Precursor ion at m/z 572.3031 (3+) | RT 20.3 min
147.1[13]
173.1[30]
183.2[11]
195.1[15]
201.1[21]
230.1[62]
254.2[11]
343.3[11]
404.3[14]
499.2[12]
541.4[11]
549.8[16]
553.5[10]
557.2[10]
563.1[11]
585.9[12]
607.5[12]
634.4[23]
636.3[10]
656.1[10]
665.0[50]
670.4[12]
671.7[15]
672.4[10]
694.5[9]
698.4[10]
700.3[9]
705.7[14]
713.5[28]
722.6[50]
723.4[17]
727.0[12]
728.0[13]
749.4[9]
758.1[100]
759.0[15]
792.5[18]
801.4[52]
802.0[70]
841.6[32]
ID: LSADGTSNKPNILGAEK (confidence 99%)
PTMs: none; Molecular formula: C72H123N21O27; Calculated monoisotopic mass: 1713.8897 Da; Precursor mass error: -1.3 ppm; Cleavages seen: 9 of 16; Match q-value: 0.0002; Protein match: cellulase (Ccel_0428, B8I5Z4); Measured neutral mass: 1713.887 Da; Order not fixed by the main ion series: S7-K9, P10-L13, G14-E16
Explained peaks: 147.1 y1 | 173.1 a2 | 183.2 b2-18 | 201.1 b2 | 254.2 b3-18 | 404.3 y4 | 585.9 y11^2+ | 636.3 y12^2+ | 665.0 y13^2+ | 722.6 y14^2+ | 758.1 y15^2+ | 801.4 y16^2+ | 841.6 y8

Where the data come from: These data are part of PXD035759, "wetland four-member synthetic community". Recorded for this sample: organism: Ruminiclostridium cellulolyticum + Desulfovibrio vulgaris + Methanospirillum hungatei + Methanosaeta concilii; strain: H10 + Hildenborough + JF-1 + GP6; material: cells (quad-culture cell pellet); medium: modified VM medium with 10 g/L cellulose. Proteolysis: trypsin. Mass spectrometer LTQ Orbitrap Elite, fragmentation HCD. Fragments were measured at unit resolution, so match them within 0.5 m/z.